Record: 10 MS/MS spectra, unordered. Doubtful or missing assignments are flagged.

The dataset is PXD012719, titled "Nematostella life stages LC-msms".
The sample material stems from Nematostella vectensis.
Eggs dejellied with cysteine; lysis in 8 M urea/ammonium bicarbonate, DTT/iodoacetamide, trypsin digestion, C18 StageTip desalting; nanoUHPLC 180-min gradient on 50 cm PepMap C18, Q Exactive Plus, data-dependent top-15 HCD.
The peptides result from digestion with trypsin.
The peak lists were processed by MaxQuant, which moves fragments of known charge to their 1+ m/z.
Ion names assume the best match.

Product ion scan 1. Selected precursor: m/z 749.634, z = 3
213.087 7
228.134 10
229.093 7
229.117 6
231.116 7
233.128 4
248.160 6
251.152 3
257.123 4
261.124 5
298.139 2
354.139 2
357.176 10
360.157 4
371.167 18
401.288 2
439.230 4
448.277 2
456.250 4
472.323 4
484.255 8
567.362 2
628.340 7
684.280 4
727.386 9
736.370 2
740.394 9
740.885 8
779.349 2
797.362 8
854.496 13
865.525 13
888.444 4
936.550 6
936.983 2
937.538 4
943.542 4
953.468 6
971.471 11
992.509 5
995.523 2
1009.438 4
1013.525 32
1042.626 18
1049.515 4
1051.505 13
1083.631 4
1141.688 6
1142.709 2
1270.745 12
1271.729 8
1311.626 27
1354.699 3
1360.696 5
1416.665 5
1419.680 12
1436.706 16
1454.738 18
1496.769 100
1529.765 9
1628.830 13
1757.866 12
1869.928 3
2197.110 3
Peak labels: none made
Candidate: no confident match

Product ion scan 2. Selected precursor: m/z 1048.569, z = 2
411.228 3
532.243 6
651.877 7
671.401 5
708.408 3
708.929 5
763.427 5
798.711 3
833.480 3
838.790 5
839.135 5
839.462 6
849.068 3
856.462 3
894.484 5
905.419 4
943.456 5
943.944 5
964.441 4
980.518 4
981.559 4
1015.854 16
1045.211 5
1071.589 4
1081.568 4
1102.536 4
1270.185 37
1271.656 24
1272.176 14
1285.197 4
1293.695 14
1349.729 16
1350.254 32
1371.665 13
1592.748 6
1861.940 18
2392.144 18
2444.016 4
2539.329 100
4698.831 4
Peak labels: none made
Candidate: no reliable match

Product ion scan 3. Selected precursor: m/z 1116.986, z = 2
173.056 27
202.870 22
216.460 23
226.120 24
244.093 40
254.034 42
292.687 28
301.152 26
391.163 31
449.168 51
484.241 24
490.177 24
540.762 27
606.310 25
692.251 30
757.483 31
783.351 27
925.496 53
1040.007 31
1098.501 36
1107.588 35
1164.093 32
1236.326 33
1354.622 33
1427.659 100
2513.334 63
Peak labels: none made
Candidate: unassigned

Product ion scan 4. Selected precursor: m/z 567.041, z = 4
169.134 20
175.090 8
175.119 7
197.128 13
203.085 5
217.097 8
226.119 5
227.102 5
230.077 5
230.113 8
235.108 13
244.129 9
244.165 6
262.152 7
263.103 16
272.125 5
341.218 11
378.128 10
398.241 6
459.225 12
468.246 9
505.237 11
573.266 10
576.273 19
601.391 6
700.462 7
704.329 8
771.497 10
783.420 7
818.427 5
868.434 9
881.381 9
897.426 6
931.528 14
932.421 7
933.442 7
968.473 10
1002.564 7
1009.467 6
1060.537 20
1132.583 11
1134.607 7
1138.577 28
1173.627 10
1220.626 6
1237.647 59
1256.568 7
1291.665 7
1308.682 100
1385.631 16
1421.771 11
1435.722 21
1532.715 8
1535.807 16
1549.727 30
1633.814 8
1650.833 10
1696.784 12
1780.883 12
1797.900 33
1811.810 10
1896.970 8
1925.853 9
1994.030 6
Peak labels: none made
Candidate: unidentified

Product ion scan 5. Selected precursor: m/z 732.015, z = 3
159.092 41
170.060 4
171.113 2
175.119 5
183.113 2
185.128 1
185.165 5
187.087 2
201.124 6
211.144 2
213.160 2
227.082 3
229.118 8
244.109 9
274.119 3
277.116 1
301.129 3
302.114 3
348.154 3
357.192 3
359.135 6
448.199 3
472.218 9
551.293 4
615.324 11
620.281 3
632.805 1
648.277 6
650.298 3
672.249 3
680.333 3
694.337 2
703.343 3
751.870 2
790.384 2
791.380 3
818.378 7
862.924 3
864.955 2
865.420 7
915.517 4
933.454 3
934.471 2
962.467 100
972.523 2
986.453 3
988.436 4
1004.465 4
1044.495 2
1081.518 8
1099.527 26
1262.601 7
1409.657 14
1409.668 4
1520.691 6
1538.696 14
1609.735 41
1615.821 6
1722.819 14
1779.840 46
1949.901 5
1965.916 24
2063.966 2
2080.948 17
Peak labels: none made
Candidate: no confident match

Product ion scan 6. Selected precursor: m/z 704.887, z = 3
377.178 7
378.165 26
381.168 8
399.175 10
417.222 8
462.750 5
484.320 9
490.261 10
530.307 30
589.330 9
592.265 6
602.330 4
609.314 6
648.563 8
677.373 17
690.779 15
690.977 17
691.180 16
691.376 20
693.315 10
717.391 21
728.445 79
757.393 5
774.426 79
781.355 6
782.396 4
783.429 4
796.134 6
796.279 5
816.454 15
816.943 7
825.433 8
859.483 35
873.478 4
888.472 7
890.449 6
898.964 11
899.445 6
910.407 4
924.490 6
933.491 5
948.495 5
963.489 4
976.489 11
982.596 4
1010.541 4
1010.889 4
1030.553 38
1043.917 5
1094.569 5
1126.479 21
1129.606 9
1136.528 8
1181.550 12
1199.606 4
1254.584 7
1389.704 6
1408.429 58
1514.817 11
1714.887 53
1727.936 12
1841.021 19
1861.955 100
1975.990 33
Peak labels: none made
Candidate: no confident match

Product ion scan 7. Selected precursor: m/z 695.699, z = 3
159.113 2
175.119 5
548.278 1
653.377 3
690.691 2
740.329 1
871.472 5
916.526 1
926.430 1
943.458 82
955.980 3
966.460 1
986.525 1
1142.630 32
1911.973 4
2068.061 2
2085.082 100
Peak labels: none made
Candidate: no peptide assigned

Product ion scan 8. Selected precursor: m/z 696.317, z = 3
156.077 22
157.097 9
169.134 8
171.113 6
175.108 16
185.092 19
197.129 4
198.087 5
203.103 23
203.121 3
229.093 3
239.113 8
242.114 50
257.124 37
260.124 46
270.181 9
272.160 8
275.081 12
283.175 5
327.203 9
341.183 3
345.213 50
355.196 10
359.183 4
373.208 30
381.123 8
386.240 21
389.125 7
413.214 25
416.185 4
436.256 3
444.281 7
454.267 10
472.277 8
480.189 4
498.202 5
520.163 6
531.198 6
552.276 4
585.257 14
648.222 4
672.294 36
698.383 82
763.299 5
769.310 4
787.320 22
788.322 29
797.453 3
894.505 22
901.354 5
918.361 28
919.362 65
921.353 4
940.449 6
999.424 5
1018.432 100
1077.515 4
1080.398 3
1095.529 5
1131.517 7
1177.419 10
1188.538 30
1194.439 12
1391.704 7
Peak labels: none made
Candidate: not identified

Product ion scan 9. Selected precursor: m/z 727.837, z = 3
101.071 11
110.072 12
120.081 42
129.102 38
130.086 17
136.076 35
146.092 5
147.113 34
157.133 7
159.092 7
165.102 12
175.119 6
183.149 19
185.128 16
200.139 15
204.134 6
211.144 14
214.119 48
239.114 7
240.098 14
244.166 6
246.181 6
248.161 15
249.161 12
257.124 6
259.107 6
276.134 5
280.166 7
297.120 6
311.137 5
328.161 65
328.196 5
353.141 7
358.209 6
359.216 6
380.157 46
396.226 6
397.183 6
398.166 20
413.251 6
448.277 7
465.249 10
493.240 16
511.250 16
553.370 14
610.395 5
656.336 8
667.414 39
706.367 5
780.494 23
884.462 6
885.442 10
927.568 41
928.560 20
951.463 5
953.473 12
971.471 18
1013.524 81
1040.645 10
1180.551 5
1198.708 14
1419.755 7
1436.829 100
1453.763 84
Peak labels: none made
Candidate: none found

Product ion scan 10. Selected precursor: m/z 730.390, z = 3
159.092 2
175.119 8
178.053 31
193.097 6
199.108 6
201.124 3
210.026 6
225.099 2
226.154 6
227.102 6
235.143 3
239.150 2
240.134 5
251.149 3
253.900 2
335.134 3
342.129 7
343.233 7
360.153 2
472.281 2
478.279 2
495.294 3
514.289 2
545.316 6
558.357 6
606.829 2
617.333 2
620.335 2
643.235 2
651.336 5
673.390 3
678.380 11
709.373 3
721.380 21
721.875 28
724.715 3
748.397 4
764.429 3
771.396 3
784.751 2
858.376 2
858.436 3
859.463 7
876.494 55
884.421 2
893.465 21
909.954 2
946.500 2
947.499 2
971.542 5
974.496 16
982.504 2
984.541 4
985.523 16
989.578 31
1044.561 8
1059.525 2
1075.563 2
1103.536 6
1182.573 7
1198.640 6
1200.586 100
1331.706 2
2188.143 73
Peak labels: none made
Candidate: no reliable match